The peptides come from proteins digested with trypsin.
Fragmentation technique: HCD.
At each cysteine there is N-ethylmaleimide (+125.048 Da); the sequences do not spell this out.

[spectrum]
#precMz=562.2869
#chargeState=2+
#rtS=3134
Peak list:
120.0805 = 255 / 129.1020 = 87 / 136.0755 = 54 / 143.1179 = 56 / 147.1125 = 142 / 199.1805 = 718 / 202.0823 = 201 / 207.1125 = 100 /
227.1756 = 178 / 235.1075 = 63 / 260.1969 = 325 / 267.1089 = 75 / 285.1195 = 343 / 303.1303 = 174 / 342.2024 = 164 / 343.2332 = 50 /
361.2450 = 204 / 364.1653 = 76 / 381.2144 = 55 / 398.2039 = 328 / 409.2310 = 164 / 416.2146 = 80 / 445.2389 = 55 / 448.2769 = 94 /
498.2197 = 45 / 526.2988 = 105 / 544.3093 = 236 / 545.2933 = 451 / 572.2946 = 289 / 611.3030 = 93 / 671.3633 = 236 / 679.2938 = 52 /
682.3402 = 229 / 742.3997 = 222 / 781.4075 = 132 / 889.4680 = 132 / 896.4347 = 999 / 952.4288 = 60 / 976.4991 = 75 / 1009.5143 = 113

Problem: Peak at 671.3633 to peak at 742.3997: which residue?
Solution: Between the peaks lies a gap of 71.0364, matching alanine (A), for which the residue mass is 71.0371.

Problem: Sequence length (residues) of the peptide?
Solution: The peptide has 9 residues.

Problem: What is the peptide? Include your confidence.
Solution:
1) FSFAVYPHR - 99%

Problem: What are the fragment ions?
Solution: 120.0805 Imm-F, 136.0755 Imm-Y, 207.1125 a2, 235.1075 b2, 364.1653 b3-H2O, 409.2310 y3, 445.2389 y7++, 572.2946 y4, 671.3633 y5, 742.3997 y6, 889.4680 y7, 976.4991 y8
Likely interfering peptide: LIDVATEYAK (2+, m/z 561.80): 147.1125 y1, 227.1756 b2, 342.2024 b3, 381.2144 y3, 611.3030 y5, 682.3402 y6, 781.4075 y7, 896.4347 y8, 1009.5143 y9